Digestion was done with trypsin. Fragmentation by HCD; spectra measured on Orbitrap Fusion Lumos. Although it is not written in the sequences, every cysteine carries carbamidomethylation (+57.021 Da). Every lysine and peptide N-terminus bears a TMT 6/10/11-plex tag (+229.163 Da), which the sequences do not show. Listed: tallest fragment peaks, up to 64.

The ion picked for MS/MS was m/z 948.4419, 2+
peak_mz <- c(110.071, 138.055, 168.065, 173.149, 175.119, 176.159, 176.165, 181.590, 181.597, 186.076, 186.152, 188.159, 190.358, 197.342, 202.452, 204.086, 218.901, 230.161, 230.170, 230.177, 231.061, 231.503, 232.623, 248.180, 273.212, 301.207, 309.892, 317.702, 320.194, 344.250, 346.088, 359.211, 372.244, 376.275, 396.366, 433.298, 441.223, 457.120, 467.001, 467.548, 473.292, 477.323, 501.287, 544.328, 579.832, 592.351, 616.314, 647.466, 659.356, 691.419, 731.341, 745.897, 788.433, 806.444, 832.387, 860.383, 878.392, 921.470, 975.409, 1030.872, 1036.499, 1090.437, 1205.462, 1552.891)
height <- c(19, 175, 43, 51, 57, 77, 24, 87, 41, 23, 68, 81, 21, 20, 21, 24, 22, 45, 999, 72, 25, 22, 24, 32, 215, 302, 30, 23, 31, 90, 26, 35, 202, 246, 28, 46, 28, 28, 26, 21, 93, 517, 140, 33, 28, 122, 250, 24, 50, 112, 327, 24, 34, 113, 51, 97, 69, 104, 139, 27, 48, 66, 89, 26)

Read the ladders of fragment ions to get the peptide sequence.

A precursor at m/z 948.4419 with charge 2+ means a neutral mass of 1894.869 Da.

y-ion series, C-terminus onward, starting at 19.018 (water plus a proton):
y1 376.275: +357.257 = K(+229.16)
y2 477.323: +101.048 = T
y3 592.351: +115.028 = D
y4 691.419: +99.068 = V
y5 806.444: +115.025 = D
y6 921.470: +115.026 = D
y7 1036.499: +115.029 = D
Whole peptide (MH+) minus the last y ion: 859.38 = a gap that this step does not resolve

Start at 1.007 (a proton) and follow the b series from the N-terminus:
b1 301.207: +300.200 = A with the terminal +229.16
b2 372.244: +71.037 = A
b3 501.287: +129.043 = E
b4 616.314: +115.027 = D
b5 731.341: +115.027 = D
b6 860.383: +129.042 = E
b7 975.409: +115.026 = D
b8 1090.437: +115.028 = D
b9 1205.462: +115.025 = D

The sequence assigned to this spectrum is AAEDDEDDDVDTK, and its computed mass is 1894.869 Da.

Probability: 0.99
What each peak is: {"376.275": "y1", "477.323": "y2", "592.351": "y3", "691.419": "y4", "806.444": "y5", "921.470": "y6", "1036.499": "y7", "301.207": "b1", "372.244": "b2", "501.287": "b3", "616.314": "b4", "731.341": "b5", "860.383": "b6", "975.409": "b7", "1090.437": "b8", "1205.462": "b9", "788.433": "y5-H2O", "273.212": "a1", "344.250": "a2", "473.292": "a3", "832.387": "a6", "231.061": "internal-DD", "346.088": "internal-DDD", "230.170": "whole tag"}